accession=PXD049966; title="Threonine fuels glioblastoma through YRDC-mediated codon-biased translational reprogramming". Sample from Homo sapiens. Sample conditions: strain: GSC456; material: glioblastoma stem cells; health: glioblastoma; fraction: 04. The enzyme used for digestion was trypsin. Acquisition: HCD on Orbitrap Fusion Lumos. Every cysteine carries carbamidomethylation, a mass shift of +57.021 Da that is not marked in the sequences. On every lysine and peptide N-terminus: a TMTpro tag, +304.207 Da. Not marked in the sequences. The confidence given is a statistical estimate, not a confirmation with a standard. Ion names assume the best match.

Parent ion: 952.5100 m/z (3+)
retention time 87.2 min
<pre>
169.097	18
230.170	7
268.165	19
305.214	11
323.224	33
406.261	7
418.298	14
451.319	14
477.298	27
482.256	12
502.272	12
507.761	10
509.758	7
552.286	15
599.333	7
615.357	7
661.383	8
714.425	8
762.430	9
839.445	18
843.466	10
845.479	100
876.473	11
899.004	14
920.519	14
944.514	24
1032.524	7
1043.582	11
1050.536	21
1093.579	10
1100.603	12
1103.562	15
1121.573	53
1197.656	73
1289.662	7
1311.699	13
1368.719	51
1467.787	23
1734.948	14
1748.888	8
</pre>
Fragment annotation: 169.097 = internal AP, 268.165 = internal PAV, 305.214 = cleaved tag, 406.261 = b1, 477.298 = b2, 502.272 = y4, 599.333 = y11^2, 615.357 = y5, 661.383 = b4, 714.425 = y6, 762.430 = b5, 843.466 = y7, 876.473 = b6, 944.514 = y8, 1032.524 = b8-18, 1043.582 = y9, 1050.536 = b8, 1093.579 = a9, 1100.603 = y10, 1103.562 = b9-18, 1121.573 = b9, 1197.656 = y11, 1289.662 = b11, 1311.699 = y12, 1368.719 = y13, 1467.787 = y14, 1734.948 = y17
Call: TAPSTNSSAPAVVGNPGVTEVLAQQR [very high]
PTMs: only the fixed ones; Molecular formula: C115[13C]7H204N34[15N]2O42; Error: -1.0 ppm; Matched intensity: 65%; Cleavages seen: 19 of 25; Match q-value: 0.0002; Protein: Isoform 2 of E3 ubiquitin-protein ligase HUWE1 (HUWE1, Q7Z6Z7-2); Protein's organism: Homo sapiens; Residues whose order the peaks leave open: P3-S4, P10-A11, A23-R26